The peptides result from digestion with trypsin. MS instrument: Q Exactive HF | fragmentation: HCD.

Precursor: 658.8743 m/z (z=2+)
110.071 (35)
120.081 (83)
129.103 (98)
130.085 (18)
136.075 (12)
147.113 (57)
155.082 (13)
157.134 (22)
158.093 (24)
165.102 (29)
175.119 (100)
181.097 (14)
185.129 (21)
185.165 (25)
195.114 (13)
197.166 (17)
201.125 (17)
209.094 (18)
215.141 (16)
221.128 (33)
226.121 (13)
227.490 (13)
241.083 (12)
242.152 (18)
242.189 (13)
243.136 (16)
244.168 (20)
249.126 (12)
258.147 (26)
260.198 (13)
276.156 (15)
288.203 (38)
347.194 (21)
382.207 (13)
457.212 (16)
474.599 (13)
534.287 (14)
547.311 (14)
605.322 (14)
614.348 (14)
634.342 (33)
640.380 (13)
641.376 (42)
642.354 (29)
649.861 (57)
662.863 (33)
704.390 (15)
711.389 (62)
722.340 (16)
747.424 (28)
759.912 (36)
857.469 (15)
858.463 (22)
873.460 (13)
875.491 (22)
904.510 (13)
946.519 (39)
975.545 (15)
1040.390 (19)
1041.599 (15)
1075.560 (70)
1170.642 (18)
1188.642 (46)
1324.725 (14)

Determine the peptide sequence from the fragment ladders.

Precursor (2+) at m/z 658.8743: neutral mass 1315.734 Da.

y ladder, read from the C-terminal end, beginning with water plus a proton (19.018):
y1 147.113: +128.095 = K
y2 276.156: +129.043 = E
y3 347.194: +71.038 = A
y5 547.311: +200.117 = possibly L/I + S, or T + V
y6 634.342: +87.031 = S
y7 747.424: +113.082 = L/I
y8 875.491: +128.067 = Q
y9 946.519: +71.028 = A
y10 1075.560: +129.041 = E
y11 1188.642: +113.082 = L/I
Last y ion to MH+: 128.10 = K

b ions in order from the N-terminus, measured from a proton (1.007):
b2 242.189: +241.182 = possibly K + L/I
b ion 857.469: +615.280 = an open gap
b ion 1041.599: +184.130 = possibly A + L/I
b ion 1170.642: +129.043 = E
Taking water and the last b ion from MH+ leaves 128.09 = K

Given the precursor mass, the b ion at 857.469 and the y ion at 547.311 break bonds that are 87.03 apart: S
Given the precursor mass, the b ion at 857.469 and the y ion at 347.194 break bonds that are 113.09 apart: L/I

Peptide: KLEAQLSSLAEK | calculated mass: 1315.735 Da. Note that the steps do not separate L from I.

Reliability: 0.99
Annotation: {"y1-H2O": 129.103, "y1-NH3": 130.085, "y1": 147.113, "b2": 242.189, "y2-H2O": 258.147, "y2": 276.156, "y3": 347.194, "y5": 547.311, "y6": 634.342, "precursor-H2O++": 649.861, "y7": 747.424, "b8": 857.469, "y8-NH3": 858.463, "y8": 875.491, "y9": 946.519, "b10": 1041.599, "y10": 1075.560, "b11": 1170.642, "y11": 1188.642}